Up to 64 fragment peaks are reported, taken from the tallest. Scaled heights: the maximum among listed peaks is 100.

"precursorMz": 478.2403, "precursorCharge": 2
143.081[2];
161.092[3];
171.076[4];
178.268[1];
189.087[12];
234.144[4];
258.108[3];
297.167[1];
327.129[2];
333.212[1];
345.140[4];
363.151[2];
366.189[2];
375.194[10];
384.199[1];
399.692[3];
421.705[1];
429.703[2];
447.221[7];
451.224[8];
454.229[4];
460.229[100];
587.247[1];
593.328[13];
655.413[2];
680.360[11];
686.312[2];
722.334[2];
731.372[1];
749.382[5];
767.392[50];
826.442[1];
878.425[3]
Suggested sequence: STSSPYVSK
Confidence: 99%
Mods: none | Matched intensity: 50% | Bond coverage: 5 of 8 | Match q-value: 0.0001 | Protein match: Synaptotagmin-like protein 2 (SYTL2, Q9HCH5)
What each peak is: y(7) = 767.39; y(5) = 593.33; b(2) = 189.09; y(6) = 680.36; y(7)-18^2+ = 375.19; internal SPYV = 447.22; y(7)-18 = 749.38; y(2) = 234.14; b(2)-18 = 171.08; b(4)-18 = 345.14; b(3)-18 = 258.11; a(2) = 161.09; b(4) = 363.15; b(7) = 722.33; y(3) = 333.21; y(7)^2+ = 384.20; y(5)^2+ = 297.17

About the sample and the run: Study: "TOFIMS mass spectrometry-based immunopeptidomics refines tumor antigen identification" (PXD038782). Sample source (organism): Homo sapiens. Recorded for this sample: extract: HLA ligand immunoaffinity purification; method: Orbitrap Fusion Lumos DDA. Prep note: protease digestion skipped. The technique used to fragment the peptides was CID.